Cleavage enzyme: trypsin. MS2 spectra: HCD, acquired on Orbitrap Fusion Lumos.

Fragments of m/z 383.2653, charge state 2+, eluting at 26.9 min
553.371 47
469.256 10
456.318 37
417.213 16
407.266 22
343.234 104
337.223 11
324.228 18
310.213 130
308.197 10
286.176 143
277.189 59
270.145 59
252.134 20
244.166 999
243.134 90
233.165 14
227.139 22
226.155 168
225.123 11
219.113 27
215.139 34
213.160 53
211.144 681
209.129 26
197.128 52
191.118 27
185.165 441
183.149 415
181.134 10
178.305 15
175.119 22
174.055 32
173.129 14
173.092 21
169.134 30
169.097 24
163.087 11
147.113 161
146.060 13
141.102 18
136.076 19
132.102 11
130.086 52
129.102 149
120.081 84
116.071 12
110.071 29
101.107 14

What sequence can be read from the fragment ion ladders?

The neutral mass of the precursor (m/z 383.2653, 2+) is 764.516 Da.

Starting from water plus a proton (19.018), the y series reads from the C-terminus:
y1 147.113: +128.095 = K
y2 244.166: +97.053 = P
y3 343.234: +99.068 = V
y4 456.318: +113.084 = L/I
y5 553.371: +97.053 = P
MH+ - last y ion: 212.15 = a gap (could be L/I + V, in either order)

Starting from a proton (1.007), the b series reads from the N-terminus:
b2 213.160: +212.153 = a gap (could be L/I + V, in either order)
b3 310.213: +97.053 = P

Partial sequence: {212.153}PLVPK. Leu and Ile weigh the same, so both are written L.

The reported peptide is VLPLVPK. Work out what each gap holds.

212.153 = VL (calculated 212.152)
Whole peptide: calculated 764.516 Da, measured 764.516.

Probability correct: 98%
Ions assigned: 101.107 -> imm. K; 129.102 -> y1-H2O; 130.086 -> y1-NH3; 147.113 -> y1; 169.134 -> int(VP-CO); 183.149 -> int(LP-CO); 185.165 -> a2; 197.128 -> int(VP); 211.144 -> int(LP); 213.160 -> b2; 226.155 -> y2-H2O; 227.139 -> y2-NH3; 244.166 -> y2; 277.189 -> y5^2; 310.213 -> b3; 324.228 -> int(LPL); 343.234 -> y3; 407.266 -> int(PLVP); 456.318 -> y4; 553.371 -> y5